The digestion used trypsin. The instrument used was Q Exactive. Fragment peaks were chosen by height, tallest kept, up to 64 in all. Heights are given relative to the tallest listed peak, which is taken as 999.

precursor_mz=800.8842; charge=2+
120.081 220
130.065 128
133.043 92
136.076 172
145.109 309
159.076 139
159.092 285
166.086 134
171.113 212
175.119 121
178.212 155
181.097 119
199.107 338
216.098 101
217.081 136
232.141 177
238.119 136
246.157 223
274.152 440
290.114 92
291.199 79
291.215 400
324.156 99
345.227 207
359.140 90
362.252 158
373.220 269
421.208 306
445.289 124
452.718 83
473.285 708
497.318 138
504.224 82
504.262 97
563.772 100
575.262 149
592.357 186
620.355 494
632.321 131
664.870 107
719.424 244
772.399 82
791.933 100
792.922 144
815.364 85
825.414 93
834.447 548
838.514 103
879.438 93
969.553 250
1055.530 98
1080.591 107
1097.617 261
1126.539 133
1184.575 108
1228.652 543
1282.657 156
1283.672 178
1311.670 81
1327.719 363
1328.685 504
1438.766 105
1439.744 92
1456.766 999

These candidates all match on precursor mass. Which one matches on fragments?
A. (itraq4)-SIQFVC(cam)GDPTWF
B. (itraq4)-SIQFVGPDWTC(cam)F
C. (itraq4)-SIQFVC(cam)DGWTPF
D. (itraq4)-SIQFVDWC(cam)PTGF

D. A count of matched b and y ions gives 7 for A, 6 for B, 7 for C and 9 for D.

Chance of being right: 99%
Fragment annotation: 166.086: y1, 324.156: y3, 421.208: y4, 232.141: b1, 345.227: b2, 473.285: b3, 620.355: b4, 719.424: b5, 834.447: b6, 445.289: a3, 592.357: a4, 359.140: internal C(cam)PT, 120.081: imm. F, 133.043: imm. C(cam), 159.092: imm. W, 145.109: cleaved tag